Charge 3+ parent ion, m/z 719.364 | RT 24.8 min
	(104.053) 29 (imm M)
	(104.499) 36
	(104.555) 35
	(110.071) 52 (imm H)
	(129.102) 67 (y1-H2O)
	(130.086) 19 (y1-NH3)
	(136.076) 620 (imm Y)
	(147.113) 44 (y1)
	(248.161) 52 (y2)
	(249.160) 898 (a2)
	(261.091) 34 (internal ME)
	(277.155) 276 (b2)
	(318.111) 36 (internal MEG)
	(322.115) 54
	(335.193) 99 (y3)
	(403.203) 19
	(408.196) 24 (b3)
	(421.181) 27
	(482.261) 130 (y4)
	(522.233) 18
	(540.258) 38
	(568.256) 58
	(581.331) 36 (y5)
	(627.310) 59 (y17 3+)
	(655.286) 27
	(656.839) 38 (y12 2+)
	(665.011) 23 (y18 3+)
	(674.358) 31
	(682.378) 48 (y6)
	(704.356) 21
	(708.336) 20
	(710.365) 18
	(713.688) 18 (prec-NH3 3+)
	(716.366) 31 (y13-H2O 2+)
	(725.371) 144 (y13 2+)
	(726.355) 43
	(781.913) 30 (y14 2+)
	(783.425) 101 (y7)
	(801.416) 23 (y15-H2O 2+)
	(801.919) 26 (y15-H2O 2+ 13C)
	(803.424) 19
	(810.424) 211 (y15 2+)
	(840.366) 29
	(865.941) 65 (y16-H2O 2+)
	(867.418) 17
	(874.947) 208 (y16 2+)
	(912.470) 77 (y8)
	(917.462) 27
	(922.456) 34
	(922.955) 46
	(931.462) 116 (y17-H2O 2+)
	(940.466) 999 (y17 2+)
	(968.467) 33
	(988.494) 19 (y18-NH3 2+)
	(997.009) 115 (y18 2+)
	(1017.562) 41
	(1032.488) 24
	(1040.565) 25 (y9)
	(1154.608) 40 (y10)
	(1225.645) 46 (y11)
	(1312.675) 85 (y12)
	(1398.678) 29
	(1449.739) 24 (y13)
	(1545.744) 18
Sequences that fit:
- YIMEGLHSANKETTVFSTK (confidence 99%)
Modifications: none; Molecular formula: C95H150N24O31S; Explained intensity: 87%; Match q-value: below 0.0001; Protein match: Hydroxymethylbilane synthase (Celly_1548, F0R9P0); Residues: 296-314; Taxon: Cellulophaga lytica; Measured neutral mass: 2155.070 Da; Order taken from the database: none

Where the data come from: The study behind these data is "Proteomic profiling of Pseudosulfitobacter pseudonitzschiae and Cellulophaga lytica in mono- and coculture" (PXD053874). Organisms in this study: Cellulophaga lytica and Pseudosulfitobacter pseudonitzschiae. The sample: material: cells from agar colonies; medium: RMAR agar (1.2% agar). Peptides were produced with trypsin as the protease. MS/MS on Orbitrap Exploris 480, fragmentation by HCD.